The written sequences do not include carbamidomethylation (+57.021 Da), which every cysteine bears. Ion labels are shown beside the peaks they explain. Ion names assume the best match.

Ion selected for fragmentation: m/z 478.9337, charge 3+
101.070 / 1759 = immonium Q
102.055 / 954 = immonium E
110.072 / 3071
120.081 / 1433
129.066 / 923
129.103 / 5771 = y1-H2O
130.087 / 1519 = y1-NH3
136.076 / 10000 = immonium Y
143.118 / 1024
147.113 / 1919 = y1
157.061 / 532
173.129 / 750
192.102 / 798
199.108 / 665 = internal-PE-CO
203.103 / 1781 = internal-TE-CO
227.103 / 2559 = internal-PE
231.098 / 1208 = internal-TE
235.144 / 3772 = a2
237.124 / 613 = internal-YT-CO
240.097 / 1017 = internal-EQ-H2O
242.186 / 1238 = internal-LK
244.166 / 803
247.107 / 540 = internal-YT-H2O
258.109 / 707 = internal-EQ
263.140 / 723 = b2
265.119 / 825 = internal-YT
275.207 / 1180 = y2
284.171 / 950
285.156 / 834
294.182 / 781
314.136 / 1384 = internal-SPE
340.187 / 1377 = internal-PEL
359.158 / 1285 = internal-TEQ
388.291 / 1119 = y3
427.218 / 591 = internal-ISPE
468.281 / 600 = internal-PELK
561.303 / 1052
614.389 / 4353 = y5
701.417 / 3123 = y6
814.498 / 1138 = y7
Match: VYTEQISPELKK [near certain]
Elemental formula: C65H107N15O21; Error: +1.9 ppm; Share of listed intensity explained: 81%; Backbone bonds with an ion: 7 of 11; Measured neutral mass: 1433.779 Da

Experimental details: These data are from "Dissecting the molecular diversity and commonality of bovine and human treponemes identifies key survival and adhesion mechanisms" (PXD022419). Recorded for this sample: organism: Treponema pedis; material: cell pellet. Protease used: trypsin. Data were collected on Q Exactive.